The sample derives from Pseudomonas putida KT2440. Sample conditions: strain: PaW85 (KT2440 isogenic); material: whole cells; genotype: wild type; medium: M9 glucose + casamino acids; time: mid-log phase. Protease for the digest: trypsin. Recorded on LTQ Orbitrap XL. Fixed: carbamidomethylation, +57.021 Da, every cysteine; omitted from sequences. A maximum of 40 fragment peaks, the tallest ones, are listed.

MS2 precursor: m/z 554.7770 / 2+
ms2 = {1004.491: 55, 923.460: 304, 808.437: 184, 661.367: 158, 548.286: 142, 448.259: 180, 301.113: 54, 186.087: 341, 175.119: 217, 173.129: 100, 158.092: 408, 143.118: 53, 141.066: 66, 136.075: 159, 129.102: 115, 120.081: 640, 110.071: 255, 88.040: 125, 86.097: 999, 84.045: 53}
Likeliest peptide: NADFLEMLR [high, 99%]
Explained intensity: 79%
From protein: DNA (cytosine-5-)-methyltransferase (PP_3989, Q88FU3)
Protein's organism: Pseudomonas putida
Neutral mass: 1107.539 Da
Residues whose order the peaks leave open: N1-A2, E6-L8
Ion assignments:
y1	175.119
y4	548.286
y5	661.367
y6	808.437
y7	923.460
b2	186.087
b3	301.113
a2	158.092
immonium E-H2O	84.045
immonium L/I	86.097
immonium D	88.040
immonium F	120.081